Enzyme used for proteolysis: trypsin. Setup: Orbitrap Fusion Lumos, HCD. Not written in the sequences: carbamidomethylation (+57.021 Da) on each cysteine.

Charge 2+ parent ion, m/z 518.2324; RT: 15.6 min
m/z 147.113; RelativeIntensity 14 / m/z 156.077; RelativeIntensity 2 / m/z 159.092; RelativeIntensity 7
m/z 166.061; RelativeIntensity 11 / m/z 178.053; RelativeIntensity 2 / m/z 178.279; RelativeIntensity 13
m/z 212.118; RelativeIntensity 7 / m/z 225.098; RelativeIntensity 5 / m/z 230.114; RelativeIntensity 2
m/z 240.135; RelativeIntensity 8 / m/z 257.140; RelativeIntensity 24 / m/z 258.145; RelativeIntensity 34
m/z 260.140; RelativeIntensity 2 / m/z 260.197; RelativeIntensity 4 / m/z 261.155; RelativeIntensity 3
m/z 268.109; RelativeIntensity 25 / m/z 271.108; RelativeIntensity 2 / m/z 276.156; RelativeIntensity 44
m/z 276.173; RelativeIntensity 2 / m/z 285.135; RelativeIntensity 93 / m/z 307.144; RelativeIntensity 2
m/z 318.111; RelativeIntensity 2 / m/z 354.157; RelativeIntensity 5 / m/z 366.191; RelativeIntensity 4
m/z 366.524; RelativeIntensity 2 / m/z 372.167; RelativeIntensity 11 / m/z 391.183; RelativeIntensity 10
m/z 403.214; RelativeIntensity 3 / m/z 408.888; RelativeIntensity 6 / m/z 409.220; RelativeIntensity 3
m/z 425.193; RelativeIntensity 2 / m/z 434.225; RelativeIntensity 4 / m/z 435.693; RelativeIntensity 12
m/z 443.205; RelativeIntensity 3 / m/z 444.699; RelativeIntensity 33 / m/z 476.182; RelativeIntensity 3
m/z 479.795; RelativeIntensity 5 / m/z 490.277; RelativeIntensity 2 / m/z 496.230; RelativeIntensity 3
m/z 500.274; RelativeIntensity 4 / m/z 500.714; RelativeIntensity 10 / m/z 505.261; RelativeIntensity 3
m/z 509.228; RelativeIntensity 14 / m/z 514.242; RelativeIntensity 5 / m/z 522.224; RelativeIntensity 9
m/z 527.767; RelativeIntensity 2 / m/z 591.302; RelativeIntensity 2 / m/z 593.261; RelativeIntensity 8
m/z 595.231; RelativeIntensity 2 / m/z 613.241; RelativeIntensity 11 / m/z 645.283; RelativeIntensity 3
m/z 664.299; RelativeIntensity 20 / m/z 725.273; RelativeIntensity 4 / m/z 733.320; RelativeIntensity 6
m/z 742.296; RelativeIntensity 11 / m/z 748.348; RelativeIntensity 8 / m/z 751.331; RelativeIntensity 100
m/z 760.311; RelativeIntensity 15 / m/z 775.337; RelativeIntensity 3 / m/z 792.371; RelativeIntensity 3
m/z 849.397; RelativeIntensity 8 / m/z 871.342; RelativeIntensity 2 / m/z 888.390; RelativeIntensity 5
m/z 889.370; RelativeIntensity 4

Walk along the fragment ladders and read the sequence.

With a charge of 2+, the precursor at m/z 518.2324 amounts to 1034.450 Da as a neutral molecule.

y series, reading in from the C-terminus, initial value water plus a proton (19.018):
y1 147.113: +128.095 = K
y2 276.156: +129.043 = E
y3 391.183: +115.027 = D
y4 522.224: +131.041 = M
y5 593.261: +71.037 = A
y6 664.299: +71.038 = A
y7 751.331: +87.032 = S
y8 888.390: +137.059 = H
Last y ion to MH+: 147.07 = F

b series, reading in from the N-terminus, initial value a proton (1.007):
b2 285.135: +284.128 = possibly F + H (order not shown)
b3 372.167: +87.032 = S
b4 443.205: +71.038 = A
b5 514.242: +71.037 = A
b6 645.283: +131.041 = M
b7 760.311: +115.028 = D
The gap from the last b ion to the whole peptide (MH+, less water) is 257.14, which corresponds to possibly A + W, or E + K, or R + T (order not shown)

The match is the peptide FHSAAMDEK. Its calculated mass is 1034.449 Da.

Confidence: firm
Fragment assignments: 147.113 y1, 225.098 int HS, 230.114 int SAA, 257.140 a2, 258.145 y2-H2O, 276.156 y2, 285.135 b2, 318.111 int AMD, 354.157 b3-H2O, 372.167 b3, 391.183 y3, 425.193 b4-H2O, 435.693 y8-H2O²⁺, 443.205 b4, 444.699 y8²⁺, 496.230 b5-H2O, 509.228 parent-H2O²⁺, 514.242 b5, 522.224 y4, 593.261 y5, 645.283 b6, 664.299 y6, 733.320 y7-H2O, 742.296 b7-H2O, 751.331 y7, 760.311 b7, 871.342 b8-H2O, 888.390 y8
Probable co-eluting peptide: WTDQASAEK [z=2] - 434.225 y4, 505.261 y5, 748.348 y7, 849.397 y8, 889.370 b8